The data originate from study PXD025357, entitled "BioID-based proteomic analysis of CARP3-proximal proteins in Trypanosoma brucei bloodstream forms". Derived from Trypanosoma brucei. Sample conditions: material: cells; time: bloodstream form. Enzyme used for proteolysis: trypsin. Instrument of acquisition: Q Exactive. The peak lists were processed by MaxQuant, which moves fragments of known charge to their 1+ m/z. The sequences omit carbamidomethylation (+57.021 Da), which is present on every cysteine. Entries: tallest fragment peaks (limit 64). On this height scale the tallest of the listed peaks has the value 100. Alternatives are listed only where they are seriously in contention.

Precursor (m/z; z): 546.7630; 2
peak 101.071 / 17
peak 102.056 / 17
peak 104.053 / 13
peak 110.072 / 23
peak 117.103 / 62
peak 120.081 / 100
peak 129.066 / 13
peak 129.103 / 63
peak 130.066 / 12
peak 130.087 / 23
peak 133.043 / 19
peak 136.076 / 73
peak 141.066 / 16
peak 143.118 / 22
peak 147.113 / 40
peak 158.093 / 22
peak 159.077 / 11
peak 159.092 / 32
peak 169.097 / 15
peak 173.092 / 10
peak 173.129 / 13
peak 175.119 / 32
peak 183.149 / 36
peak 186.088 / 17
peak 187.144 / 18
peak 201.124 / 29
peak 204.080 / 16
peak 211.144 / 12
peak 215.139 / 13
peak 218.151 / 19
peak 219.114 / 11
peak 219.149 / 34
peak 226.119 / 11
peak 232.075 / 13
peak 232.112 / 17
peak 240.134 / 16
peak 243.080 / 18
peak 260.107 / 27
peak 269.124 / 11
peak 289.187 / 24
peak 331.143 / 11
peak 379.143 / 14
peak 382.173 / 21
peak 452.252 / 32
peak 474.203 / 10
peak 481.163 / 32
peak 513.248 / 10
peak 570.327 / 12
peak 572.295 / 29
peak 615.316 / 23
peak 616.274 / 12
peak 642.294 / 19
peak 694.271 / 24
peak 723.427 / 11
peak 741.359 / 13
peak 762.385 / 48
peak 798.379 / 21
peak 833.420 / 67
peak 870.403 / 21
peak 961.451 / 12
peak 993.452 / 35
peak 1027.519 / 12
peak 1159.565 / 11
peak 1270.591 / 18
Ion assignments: y(1) at 147.113, y(2) at 218.151, y(3) at 289.187, y(4) at 452.252, y(5) at 615.316, y(6) at 762.385, y(7) at 833.420, y(8) at 993.452, b(2) at 260.107, b(3) at 331.143, y(1)-H2O at 129.103, y(1)-NH3 at 130.087, y(2)-NH3 at 201.124, a(2) at 232.112, internal-CAF at 379.143, internal-FYY at 474.203, imm F at 120.081, imm C(cam) at 133.043, imm Y at 136.076
Match: VCAFYYAAK
Assignment confidence: 0.99
Elemental formula: C52H73N11O13S; Precursor error: +0.4 ppm; Precursor neutral mass: 1091.511 Da; Residues the ladder does not order: none